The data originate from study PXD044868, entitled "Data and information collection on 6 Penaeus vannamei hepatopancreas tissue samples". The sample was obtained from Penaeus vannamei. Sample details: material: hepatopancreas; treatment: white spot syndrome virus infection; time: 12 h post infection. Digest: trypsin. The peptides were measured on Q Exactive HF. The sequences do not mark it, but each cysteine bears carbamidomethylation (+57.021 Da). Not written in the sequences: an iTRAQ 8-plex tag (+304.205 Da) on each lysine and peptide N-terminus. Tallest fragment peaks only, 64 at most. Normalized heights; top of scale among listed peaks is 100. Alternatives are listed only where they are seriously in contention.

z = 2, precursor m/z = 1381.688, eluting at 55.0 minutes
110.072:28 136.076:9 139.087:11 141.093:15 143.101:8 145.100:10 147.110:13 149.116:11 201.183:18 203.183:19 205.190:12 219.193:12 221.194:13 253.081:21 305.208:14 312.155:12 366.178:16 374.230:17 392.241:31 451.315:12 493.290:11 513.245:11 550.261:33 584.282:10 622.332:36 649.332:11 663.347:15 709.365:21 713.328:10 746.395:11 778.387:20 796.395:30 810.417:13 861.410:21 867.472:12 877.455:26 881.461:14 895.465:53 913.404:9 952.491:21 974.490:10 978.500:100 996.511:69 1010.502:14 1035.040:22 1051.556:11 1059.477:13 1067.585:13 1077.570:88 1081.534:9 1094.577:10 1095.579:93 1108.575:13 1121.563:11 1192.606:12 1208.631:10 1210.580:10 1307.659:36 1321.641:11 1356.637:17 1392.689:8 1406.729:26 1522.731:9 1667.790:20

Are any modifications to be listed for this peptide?
No, nothing to report.

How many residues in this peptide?
24 residues long.

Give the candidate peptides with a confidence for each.
STESSVTVPDVPSIHDLFAEAEAG [near certain, 99%]

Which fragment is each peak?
{"110.072": "imm. H", "312.155": "internal-VPD", "366.178": "internal-IHD", "392.241": "b1+", "493.290": "b2+", "513.245": "internal-HDLF", "550.261": "internal-PSIHD", "622.332": "b3+", "663.347": "internal-PSIHDL", "709.365": "b4+", "778.387": "b5-H2O+", "796.395": "b5+", "867.472": "a6+", "877.455": "b6-H2O+", "895.465": "b6+", "978.500": "b16++", "996.511": "b7+", "1035.040": "b17++", "1059.477": "y10+", "1067.585": "a8+", "1077.570": "b8-H2O+", "1095.579": "b8+", "1108.575": "b18++", "1307.659": "b10+", "1356.637": "y13+", "1406.729": "b11+", "1667.790": "y16+"}

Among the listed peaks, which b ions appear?
b1, b2, b3, b4, b5, b6, b7, b8, b10, b11, b16, b17 and b18.